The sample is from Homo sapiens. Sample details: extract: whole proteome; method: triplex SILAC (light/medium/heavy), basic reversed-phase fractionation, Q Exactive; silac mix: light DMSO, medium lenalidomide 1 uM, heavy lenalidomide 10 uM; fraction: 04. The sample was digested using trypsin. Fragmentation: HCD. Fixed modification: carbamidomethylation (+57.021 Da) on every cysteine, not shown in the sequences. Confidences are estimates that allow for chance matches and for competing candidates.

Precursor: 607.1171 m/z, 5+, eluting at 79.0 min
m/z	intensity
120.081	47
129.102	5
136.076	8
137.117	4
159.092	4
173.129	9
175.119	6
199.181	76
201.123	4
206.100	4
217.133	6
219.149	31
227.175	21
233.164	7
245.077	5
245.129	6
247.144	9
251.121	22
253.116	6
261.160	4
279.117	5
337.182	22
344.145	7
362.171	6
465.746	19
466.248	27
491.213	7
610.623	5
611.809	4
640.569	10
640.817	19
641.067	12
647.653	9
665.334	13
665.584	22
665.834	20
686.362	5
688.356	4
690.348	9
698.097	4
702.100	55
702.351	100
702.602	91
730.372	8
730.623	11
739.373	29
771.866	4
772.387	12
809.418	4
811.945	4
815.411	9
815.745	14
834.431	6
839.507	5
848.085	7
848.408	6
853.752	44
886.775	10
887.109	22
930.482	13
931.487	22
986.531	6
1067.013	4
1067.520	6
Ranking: {"IIFVDEVFKIERPGEGSPMVDNPMRR": "90%"}
Bonds covered: 10 of 25 | Protein match: E3 ubiquitin-protein ligase UHRF1 (UHRF1, Q96T88) | Location: 271-296 | Protein's organism: Homo sapiens | Observed mass: 3030.549 Da
Peak identities: imm F = 120.081; y1 = 175.119; a2 = 199.181; b2 = 227.175; y5++ = 337.182; int VDE = 344.145; int FVD = 362.171; int FVDE = 491.213; y17+++ = 647.653; y18+++ = 690.348; y19+++ = 739.373; y14++ = 771.866; y21+++ = 815.411; y21+++ M+1 = 815.745; y22+++ = 853.752; y23+++ = 886.775; y23+++ M+1 = 887.109